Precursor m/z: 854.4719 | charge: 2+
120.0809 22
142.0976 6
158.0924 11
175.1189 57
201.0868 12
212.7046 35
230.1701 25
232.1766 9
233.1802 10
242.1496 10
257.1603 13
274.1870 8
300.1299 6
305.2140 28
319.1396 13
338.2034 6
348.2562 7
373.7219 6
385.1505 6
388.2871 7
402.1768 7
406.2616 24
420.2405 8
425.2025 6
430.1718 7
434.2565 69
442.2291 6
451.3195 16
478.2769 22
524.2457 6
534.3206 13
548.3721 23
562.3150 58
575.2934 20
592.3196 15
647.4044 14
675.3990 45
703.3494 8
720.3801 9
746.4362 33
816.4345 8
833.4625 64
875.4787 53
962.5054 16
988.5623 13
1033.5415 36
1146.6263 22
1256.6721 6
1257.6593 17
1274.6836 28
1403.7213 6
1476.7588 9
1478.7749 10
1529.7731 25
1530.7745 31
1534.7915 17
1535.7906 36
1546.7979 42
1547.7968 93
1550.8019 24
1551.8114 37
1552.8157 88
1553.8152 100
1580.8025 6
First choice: [+304.2071]-EQLAELQNGFVR
Assignment confidence: confident
Error: +0.9 ppm | Share of listed intensity explained: 52% | From protein: Golgin subfamily A member 2 (Golga2, Q62839) | Taxon: Rattus norvegicus | Precursor neutral mass: 1706.929 Da
What each peak is:
- 434.26: b(1)
- 833.46: y(7)
- 562.32: b(2)
- 175.12: y(1)
- 875.48: b(5)
- 675.40: b(3)
- 1033.54: y(9)
- 746.44: b(4)
- 1274.68: y(11)
- 305.21: intact tag
- 406.26: a(1)
- 1146.63: y(10)
- 120.08: imm F
- 478.28: y(4)
- 575.29: y(5)-17
- 1257.66: y(11)-17
- 962.51: y(8)
- 592.32: y(5)
- 647.40: a(3)
- 257.16: y(2)-17
- 534.32: a(2)
- 988.56: b(6)
- 319.14: internal NGF
- 201.09: internal AE
- 158.09: y(1)-17
- 242.15: internal QL
- 720.38: y(6)
- 816.43: y(7)-17
- 703.35: y(6)-17
- 274.19: y(2)
- 1256.67: y(11)-18
- 442.23: internal QLAE
- 300.13: internal QNG

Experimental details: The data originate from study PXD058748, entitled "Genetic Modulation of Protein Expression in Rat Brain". The specimen is from Rattus norvegicus. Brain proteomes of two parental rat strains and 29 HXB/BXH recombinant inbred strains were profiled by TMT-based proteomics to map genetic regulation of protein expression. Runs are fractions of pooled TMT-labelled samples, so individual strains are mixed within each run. Sample details: material: whole brain. Protein cleavage by trypsin. The fragmentation method was HCD, and the measurements were made on Orbitrap Fusion.